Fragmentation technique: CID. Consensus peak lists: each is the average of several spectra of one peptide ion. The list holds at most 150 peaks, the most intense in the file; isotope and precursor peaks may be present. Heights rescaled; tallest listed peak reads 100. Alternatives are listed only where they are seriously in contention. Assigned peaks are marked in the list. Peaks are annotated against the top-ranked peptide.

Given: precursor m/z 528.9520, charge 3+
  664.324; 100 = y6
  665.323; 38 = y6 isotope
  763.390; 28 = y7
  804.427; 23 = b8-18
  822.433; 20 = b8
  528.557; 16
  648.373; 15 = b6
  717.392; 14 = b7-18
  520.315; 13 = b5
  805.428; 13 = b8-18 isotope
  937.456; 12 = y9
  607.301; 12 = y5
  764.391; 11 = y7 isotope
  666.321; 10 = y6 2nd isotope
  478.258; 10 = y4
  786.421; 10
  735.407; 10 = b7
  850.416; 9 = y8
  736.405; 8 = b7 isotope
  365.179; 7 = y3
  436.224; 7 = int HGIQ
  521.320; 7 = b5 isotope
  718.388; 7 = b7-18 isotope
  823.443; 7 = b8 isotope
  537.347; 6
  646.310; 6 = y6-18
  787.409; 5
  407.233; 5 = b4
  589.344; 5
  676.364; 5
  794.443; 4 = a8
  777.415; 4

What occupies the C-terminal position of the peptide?
Lysine, i.e. K.

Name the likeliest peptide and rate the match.
VLHGIQSSVGEIMSK (confidence 99%)

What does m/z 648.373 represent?
The identity of the m/z 648.373 peak is b6: the first 6 residues (VLHGIQ), charge 1+.

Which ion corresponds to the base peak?
The identity of the m/z 664.324 peak is y6: the last 6 residues (GEIMSK), charge 1+.

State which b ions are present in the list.
b4, b5, b6, b7 and b8.

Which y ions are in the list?
y3, y4, y5, y6, y7, y8 and y9.